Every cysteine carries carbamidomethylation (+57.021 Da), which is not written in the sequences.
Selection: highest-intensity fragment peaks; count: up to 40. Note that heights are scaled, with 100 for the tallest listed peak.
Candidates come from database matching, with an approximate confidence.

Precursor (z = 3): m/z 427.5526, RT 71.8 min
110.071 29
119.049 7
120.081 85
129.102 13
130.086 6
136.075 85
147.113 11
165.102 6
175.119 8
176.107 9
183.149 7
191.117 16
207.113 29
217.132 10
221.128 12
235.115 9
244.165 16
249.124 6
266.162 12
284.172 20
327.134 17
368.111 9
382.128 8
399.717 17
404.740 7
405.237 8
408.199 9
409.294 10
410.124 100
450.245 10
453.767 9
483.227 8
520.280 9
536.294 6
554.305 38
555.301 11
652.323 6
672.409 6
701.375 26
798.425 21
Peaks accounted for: y1 147.113; y2 284.172; y6 554.305; y7 701.375; y8 798.425; y8(2+) 399.717; y9(2+) 450.245; b4 483.227; y1-H2O 129.102; y1-NH3 130.086; y2-H2O 266.162; a2 207.113; internal-FT-CO 221.128; internal-FT 249.124; imm(H) 110.071; imm(F) 120.081; imm(Y) 136.075
Top hit: YAFTPFGGGVHK (almost certain)
Formula: C62H85N15O15
Calculated mass: 1279.6350 Da
Bond coverage: 6 of 11
Protein: Putative cytochrome P450 136 (cyp136, P9WPM7)
Residues: 427-438
Organism: Mycobacterium tuberculosis
Order taken from the database: Y1-F3, G7-V10

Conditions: The material is from Mycobacterium tuberculosis H37Rv. Proteolytic enzyme: trypsin. Tandem mass spectra were obtained on Orbitrap Eclipse.